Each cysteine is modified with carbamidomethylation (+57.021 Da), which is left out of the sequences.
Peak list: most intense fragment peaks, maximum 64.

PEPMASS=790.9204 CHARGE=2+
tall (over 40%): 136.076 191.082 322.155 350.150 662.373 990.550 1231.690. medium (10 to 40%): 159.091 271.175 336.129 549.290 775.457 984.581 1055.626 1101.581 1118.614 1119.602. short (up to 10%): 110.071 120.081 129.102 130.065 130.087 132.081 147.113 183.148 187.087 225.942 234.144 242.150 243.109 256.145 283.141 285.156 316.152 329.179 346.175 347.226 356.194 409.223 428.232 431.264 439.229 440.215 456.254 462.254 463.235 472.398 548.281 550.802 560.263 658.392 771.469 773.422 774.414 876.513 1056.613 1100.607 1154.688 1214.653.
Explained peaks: 147.113: y1 +K | 234.144: y2 +S | 347.226: y3 +L | 462.254: y4 +D | 549.290: y5 +S | 662.373: y6 +L | 775.457: y7 +I | 876.513: y8 +T | 990.550: y9 +N | 1118.614: y10 +Q | 1231.690: y11 +L | 350.150: b2 +YW | 463.235: b3 +L | 1119.602: b9 | 129.102: y1-18 | 130.087: y1-17 | 1100.607: y10-18 | 550.802: y10-18^2+ | 1214.653: y11-17 | 1101.581: b9-18 | 322.155: a2 | 242.150: internal LQ | 243.109: internal QN | 316.152: internal LSD | 356.194: internal LQN | 428.232: internal WLQ | 136.076: immonium Y | 159.091: immonium W
Top candidate: YWLQNTILSDLSK
Chance of being right: 0.99
PTMs: none | Formula: C73H113N17O22 | Theoretical neutral mass: 1579.8246 Da | Precursor mass error: +1.0 ppm | Cleavages seen: 11 of 12 | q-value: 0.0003 | Source protein: WG containing repeat-containing protein (SAMN05444388_101354, A0A1M5GCL4) | Residues: 225-237 | Organism: Flavobacterium johnsoniae

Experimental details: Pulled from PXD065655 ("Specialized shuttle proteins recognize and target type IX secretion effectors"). The biological material was derived from Flavobacterium johnsoniae. Experimental condition: strain: CJ1827 (streptomycin-resistant derivative of ATCC 17061); material: cell lysate; medium: Casitone Yeast Extract (CYE); extract: anti-GFP co-immunoprecipitation after DSSO cross-linking. The protease used was trypsin. Instrument = Q Exactive Plus. Where isotope peaks gave a fragment's charge, it was converted to its singly charged m/z.